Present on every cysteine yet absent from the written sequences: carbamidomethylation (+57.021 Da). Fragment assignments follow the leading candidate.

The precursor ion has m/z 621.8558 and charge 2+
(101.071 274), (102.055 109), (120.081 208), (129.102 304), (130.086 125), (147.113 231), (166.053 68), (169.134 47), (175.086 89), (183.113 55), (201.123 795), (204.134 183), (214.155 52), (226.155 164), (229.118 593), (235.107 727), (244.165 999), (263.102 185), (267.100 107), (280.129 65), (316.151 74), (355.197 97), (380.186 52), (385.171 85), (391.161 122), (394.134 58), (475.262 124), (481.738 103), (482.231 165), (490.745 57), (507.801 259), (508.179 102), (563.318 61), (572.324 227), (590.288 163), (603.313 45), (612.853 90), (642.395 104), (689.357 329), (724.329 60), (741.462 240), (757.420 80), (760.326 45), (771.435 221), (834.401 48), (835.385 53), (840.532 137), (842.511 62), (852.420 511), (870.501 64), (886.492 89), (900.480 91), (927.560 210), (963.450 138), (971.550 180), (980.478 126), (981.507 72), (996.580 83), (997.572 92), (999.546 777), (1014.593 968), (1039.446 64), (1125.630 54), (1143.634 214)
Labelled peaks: 147.113 [y1]; 244.165 [y2]; 642.395 [y5]; 741.462 [y6]; 840.532 [y7]; 927.560 [y8]; 1014.593 [y9]; 507.801 [y9++]; 1143.634 [y10]; 572.324 [y10++]; 229.118 [b2]; 316.151 [b3]; 757.420 [b7]; 870.501 [b8]; 999.546 [b9]; 129.102 [y1-H2O]; 130.086 [y1-NH3]; 226.155 [y2-H2O]; 355.197 [y3-H2O]; 996.580 [y9-H2O]; 997.572 [y9-NH3]; 1125.630 [y10-H2O]; 563.318 [y10-H2O++]; 385.171 [b4-H2O]; 201.123 [a2]; 842.511 [a8]; 971.550 [a9]; 612.853 [precursor-H2O++]; 102.055 [imm(E)]
ID: VESSVVRIEPK [firm]
Modifications: none
Elemental formula: C54H95N15O18
Bonds covered: 10 of 10
Source protein: Dimethyladenosine transferase (DIMT1, Q9UNQ2)
Residues: 202-212
Precursor neutral mass: 1241.697 Da
Residues whose order the peaks leave open: none

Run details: Sample species: Homo sapiens. The sample: method: Q Exactive, LC-MS/MS. Enzyme used for proteolysis: trypsin. Method used for fragmentation: HCD.